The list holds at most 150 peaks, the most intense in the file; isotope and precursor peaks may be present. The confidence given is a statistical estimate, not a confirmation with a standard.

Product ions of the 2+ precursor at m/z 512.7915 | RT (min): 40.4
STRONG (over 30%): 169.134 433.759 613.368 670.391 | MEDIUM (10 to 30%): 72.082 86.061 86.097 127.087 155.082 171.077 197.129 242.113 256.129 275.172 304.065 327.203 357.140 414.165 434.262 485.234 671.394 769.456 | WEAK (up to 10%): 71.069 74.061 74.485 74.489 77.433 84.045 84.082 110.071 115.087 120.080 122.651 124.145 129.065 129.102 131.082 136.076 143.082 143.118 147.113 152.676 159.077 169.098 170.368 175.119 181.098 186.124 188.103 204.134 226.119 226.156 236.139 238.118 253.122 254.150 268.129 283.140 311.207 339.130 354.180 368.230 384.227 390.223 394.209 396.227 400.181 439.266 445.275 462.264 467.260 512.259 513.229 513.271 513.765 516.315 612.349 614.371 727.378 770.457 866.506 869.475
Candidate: TGPVGPAGLAGK
Chance of being right: 99%
Close rivals: none close
Formula: C45H77N13O14
Monoisotopic mass: 1023.5713 Da
Intensity explained: 67%
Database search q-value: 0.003
From protein: Collagen alpha-2(XI) chain (Col11a2, Q64739)
Location: 1350-1361
Observed mass: 1023.568 Da
Order taken from the database: G8-L9
Assigned peaks: 72.082 imm V, 74.061 a1, 84.082 imm K-NH3, 86.097 imm L/I, 127.087 internal GP-CO, 129.065 internal AG, 129.102 y1-H2O, 131.082 a2, 147.113 y1, 155.082 internal GP, 159.077 b2, 169.098 internal PA, 169.134 internal PV-CO, 186.124 y2-H2O, 197.129 internal PV, 204.134 y2, 226.119 internal GPA, 238.118 b3-H2O, 254.150 internal GPV, 256.129 b3, 275.172 y3, 283.140 internal GPAG, 394.209 b5-H2O, 433.759 y10 2+, 434.262 y10 2+ M+1, 445.275 y5, 462.264 y11 2+, 467.260 internal PAGLAG, 516.315 y6, 613.368 y7, 614.371 y7 M+1, 670.391 y8, 671.394 y8 M+1, 769.456 y9, 770.457 y9 M+1, 866.506 y10

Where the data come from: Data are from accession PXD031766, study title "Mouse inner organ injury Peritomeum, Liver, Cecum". This sample is of Mus musculus origin. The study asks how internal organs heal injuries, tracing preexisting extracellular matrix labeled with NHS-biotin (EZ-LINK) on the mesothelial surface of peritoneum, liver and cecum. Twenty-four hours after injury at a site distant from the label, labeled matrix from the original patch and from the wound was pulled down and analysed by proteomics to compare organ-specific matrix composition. Experimental condition: strain: C57BL/6J; genotype: wild type; material: peritoneum; site: original labeled patch; treatment: surface matrix labeling with NHS-biotin and distant injury; time: 24 hours post injury; extract: streptavidin pulldown of biotin-labeled matrix. Proteolytic enzyme: trypsin. How were the spectra acquired? On Q Exactive HF, using HCD.